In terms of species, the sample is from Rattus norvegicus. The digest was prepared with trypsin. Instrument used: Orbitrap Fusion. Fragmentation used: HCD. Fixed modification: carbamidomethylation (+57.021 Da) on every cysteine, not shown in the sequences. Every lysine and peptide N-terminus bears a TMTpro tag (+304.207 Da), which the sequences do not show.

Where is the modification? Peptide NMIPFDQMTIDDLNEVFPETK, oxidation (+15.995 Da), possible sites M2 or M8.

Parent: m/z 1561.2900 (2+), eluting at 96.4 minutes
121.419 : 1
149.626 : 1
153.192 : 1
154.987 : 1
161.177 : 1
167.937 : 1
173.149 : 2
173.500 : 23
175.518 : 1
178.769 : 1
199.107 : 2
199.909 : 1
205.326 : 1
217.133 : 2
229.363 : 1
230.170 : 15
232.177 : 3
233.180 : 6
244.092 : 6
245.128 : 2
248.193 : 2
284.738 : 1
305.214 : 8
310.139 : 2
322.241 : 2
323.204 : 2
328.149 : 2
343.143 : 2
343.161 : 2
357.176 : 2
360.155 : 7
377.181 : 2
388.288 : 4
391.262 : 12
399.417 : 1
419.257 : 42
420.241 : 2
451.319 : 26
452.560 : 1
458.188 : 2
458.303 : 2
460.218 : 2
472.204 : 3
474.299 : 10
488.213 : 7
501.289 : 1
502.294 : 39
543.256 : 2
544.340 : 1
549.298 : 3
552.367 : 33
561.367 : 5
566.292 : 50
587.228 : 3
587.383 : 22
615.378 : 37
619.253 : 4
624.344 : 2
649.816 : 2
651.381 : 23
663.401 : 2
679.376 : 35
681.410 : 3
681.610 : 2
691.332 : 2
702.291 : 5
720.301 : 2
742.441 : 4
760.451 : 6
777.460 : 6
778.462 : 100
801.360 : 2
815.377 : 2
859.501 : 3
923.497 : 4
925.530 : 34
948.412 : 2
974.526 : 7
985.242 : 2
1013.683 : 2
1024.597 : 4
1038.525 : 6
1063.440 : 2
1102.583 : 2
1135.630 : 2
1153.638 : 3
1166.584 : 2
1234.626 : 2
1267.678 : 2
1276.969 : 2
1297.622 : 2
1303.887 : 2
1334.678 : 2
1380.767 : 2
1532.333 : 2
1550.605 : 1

Putting the modification on M2 matches b2+ at 566.292, b3+ at 679.376 and b6+ at 1038.525; putting it on M8 does not. The site is M2, and the peptide is written NM(+15.99)IPFDQMTIDDLNEVFPETK.

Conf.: high
Peak assignments:
* 451.319 = y1+
* 552.367 = y2+
* 681.410 = y3+
* 778.462 = y4+
* 925.530 = y5+
* 1024.597 = y6+
* 1153.638 = y7+
* 1267.678 = y8+
* 1380.767 = y9+
* 419.257 = b1+
* 566.292 = b2+
* 679.376 = b3+
* 923.497 = b5+
* 1038.525 = b6+
* 1166.584 = b7+
* 1297.622 = b8+
* 663.401 = y3-H2O+
* 760.451 = y4-H2O+
* 1135.630 = y7-H2O+
* 502.294 = b2-CH4SO+
* 615.378 = b3-CH4SO+
* 859.501 = b5-CH4SO+
* 974.526 = b6-CH4SO+
* 1102.583 = b7-CH4SO+
* 1334.678 = b9-CH4SO+
* 391.262 = a1+
* 651.381 = a3+
* 217.133 = internal-PF-CO
* 244.092 = internal-DQ
* 245.128 = internal-PF
* 310.139 = internal-PET-H2O
* 328.149 = internal-PET
* 343.161 = internal-DLN
* 357.176 = internal-LNE
* 360.155 = internal-PFD
* 458.188 = internal-DDLN
* 472.204 = internal-DLNE
* 488.213 = internal-PFDQ
* 619.253 = internal-PFDQM
* 720.301 = internal-PFDQMT
* 305.214 = tag ion